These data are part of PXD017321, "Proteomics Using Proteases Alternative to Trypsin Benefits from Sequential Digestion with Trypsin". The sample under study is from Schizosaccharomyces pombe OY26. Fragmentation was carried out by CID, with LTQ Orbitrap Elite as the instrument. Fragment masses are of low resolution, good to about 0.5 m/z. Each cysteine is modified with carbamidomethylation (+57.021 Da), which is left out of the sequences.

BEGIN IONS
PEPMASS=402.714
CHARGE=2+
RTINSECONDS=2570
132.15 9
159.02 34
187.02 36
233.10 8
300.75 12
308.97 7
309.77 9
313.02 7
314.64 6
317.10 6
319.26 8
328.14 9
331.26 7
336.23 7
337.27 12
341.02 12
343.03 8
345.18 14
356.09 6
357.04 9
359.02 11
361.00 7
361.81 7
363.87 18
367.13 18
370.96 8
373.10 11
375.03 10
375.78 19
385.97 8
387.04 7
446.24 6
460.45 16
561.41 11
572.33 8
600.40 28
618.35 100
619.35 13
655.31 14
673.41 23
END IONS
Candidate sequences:
1) DAGTRATL (0.99)
Modifications: none | Formula: C32H57N11O13 | Share of listed intensity explained: 59% | Cleavages seen: 5 of 7 | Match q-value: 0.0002 | Protein's organism: Schizosaccharomyces pombe | Precursor neutral mass: 803.413 Da | Residues whose order the peaks leave open: D1-A2, R5-A6
Peak identities: 132.15: y1 | 159.02: a2 | 187.02: b2 | 233.10: y2 | 309.77: y6^2 | 317.10: a4 | 336.23: y7-H2O^2 | 345.18: b4 | 460.45: y4 | 561.41: y5 | 572.33: b6 | 600.40: y6-H2O | 618.35: y6 | 619.35: y6 isotope | 655.31: b7-H2O | 673.41: b7